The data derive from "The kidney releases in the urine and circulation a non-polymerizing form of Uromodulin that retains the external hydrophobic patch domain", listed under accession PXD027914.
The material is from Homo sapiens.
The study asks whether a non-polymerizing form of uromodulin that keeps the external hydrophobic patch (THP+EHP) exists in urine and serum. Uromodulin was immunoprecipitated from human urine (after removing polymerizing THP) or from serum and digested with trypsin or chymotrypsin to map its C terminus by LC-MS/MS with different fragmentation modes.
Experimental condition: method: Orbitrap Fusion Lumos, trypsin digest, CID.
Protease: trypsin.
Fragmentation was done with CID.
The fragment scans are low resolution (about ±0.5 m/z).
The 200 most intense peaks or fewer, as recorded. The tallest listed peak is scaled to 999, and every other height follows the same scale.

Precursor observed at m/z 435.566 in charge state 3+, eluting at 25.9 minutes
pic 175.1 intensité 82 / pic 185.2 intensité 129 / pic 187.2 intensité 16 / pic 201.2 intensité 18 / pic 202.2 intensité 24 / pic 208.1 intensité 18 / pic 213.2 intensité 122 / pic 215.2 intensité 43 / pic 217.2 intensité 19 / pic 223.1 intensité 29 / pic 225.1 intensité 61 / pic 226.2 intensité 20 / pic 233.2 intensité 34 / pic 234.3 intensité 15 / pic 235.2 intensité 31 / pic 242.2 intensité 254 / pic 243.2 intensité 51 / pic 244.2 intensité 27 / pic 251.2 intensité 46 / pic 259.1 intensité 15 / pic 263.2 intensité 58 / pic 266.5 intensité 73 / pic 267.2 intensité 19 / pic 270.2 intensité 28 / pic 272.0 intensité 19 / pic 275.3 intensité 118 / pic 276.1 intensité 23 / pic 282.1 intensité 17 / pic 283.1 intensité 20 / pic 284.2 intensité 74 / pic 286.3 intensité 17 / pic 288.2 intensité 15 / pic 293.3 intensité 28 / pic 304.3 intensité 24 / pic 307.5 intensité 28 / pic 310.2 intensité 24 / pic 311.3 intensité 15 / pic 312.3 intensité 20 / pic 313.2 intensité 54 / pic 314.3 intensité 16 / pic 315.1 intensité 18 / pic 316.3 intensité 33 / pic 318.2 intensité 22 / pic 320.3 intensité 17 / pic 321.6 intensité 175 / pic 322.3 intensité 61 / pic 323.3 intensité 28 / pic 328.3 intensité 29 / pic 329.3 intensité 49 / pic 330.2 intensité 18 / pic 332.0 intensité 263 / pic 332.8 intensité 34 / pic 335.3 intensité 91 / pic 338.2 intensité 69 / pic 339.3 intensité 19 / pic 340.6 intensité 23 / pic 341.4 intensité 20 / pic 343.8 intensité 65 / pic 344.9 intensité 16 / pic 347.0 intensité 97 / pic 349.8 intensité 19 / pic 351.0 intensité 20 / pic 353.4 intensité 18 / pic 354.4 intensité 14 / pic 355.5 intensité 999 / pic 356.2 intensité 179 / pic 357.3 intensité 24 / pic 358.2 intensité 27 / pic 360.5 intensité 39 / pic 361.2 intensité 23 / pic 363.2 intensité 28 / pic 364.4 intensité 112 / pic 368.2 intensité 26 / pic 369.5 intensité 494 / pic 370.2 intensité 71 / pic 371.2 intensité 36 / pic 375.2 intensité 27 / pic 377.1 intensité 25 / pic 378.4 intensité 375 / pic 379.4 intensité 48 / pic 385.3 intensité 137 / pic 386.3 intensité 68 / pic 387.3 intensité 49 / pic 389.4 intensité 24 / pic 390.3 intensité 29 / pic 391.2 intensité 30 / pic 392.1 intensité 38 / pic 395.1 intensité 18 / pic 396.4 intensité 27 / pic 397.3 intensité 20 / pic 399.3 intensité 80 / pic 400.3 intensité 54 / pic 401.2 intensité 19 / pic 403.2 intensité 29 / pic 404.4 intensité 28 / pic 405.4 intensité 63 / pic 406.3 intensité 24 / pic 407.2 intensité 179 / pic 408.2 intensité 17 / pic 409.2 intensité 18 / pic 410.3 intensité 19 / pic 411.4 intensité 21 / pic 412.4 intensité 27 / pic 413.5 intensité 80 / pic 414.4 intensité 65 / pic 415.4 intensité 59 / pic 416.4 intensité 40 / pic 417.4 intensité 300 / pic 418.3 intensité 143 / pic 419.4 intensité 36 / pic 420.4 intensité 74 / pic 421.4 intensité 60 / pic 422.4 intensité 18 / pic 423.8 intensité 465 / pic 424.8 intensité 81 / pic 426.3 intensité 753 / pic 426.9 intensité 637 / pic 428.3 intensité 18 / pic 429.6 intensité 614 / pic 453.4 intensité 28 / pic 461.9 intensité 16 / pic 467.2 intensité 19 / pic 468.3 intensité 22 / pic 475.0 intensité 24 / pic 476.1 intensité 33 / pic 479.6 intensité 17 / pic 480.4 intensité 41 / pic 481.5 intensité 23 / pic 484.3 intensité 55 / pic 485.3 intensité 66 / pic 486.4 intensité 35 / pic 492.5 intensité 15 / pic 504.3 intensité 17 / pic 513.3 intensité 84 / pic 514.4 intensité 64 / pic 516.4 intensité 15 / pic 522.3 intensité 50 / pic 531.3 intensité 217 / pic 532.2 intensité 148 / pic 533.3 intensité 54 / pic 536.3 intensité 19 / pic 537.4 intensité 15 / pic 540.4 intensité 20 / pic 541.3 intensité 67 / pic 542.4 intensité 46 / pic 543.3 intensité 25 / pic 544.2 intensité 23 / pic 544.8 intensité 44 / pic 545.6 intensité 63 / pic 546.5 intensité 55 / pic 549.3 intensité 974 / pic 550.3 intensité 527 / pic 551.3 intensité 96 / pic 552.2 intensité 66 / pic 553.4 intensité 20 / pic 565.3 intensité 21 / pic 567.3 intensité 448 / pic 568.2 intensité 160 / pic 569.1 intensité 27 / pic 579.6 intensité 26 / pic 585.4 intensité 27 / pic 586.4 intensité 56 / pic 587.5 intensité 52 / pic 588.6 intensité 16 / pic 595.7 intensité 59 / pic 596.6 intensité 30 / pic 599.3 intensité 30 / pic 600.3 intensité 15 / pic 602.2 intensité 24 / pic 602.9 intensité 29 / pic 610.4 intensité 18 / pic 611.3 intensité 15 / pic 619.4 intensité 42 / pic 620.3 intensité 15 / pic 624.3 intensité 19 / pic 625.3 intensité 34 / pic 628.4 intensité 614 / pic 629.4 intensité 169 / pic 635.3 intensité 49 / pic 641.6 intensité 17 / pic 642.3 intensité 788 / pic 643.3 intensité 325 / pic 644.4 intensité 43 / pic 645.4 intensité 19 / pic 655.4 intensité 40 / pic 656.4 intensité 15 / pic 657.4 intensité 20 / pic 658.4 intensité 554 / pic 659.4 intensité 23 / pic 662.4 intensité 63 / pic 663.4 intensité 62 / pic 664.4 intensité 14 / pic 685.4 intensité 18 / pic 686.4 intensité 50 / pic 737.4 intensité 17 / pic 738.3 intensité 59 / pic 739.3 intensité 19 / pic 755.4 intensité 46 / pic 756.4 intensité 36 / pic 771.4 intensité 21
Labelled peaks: 242.2 = b(2), 275.3 = y(5)^2, 321.6 = b(5)^2, 355.5 = y(9)^3, 549.3 = y(5), 642.3 = b(5), 643.3 = b(5) M+1
Sequence: QLREDNTTSIK
Confidence: 90%
Mods: none; Share of listed intensity explained: 21%; Measured neutral mass: 1303.676 Da